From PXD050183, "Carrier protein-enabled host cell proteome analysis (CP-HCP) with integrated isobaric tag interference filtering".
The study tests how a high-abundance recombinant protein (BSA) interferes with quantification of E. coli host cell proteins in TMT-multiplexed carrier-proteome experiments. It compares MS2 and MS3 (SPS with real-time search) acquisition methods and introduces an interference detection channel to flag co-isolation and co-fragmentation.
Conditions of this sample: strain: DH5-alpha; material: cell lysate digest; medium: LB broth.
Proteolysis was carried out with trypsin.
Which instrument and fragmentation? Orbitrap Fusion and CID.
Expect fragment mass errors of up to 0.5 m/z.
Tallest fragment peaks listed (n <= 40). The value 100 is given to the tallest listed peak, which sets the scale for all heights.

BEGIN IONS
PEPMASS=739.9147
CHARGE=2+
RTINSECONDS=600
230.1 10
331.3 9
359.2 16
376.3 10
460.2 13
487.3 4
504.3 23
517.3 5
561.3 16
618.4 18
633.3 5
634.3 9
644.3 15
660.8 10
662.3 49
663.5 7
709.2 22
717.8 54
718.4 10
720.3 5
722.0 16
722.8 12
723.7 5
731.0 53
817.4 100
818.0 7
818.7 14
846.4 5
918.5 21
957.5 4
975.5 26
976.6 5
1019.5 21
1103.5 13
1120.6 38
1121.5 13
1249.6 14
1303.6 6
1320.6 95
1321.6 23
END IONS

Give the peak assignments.
331.3 -> a1, 359.2 -> b1, 376.3 -> y1, 460.2 -> b2, 487.3 -> y2-NH3, 504.3 -> y2, 561.3 -> b3, 633.3 -> y3, 644.3 -> b4-H2O, 662.3 -> b4, 663.5 -> b4 M+1, 720.3 -> y4, 731.0 -> precursor-H2O²⁺, 817.4 -> y5, 846.4 -> b6, 918.5 -> y6, 957.5 -> b7-H2O, 975.5 -> b7, 976.6 -> b7 M+1, 1019.5 -> y7, 1103.5 -> b8, 1120.6 -> y8, 1121.5 -> y8 M+1

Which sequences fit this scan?
1. [TMT6plex]-ETTTPSEQK[TMT6plex], probability 99%

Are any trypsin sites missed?
It has none.

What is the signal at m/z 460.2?
Peak at m/z 460.2, assigned b2: the first 2 residues (ET), charge 1+.

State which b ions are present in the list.
b1, b2, b3, b4, b6, b7 and b8.

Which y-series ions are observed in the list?
y1, y2, y3, y4, y5, y6, y7 and y8.